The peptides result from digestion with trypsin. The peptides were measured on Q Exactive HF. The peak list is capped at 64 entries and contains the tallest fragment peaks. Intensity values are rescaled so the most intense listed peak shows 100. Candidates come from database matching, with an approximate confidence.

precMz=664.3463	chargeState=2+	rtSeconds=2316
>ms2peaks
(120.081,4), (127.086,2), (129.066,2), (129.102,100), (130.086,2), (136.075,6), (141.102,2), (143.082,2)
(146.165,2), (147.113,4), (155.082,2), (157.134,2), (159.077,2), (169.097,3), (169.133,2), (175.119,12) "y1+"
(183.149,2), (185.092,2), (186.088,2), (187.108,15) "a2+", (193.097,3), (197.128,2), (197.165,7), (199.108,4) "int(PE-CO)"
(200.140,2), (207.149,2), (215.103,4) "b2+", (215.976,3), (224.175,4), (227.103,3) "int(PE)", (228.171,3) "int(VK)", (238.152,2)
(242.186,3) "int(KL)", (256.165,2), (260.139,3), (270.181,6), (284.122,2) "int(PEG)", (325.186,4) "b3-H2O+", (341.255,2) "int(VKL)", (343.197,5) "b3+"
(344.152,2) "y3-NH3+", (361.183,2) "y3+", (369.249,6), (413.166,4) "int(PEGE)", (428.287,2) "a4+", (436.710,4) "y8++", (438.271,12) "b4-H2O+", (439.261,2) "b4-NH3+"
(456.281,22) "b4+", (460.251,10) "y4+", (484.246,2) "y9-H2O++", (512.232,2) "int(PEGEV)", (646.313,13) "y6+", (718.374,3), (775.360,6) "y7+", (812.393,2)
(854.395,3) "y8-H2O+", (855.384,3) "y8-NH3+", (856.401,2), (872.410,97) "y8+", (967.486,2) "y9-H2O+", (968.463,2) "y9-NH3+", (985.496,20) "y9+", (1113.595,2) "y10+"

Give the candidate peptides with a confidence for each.
DVKLPEGEVGER, probability 99%

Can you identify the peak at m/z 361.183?
The signal at m/z 361.183 corresponds to y3+, namely the last 3 residues (GER), charge 1+.

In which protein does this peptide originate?
Eukaryotic translation initiation factor eIF-5A (AFUA_1G04070, Q4WK14, Aspergillus fumigatus), residues 148 to 159.

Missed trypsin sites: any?
The number of missed sites is 1: after K3.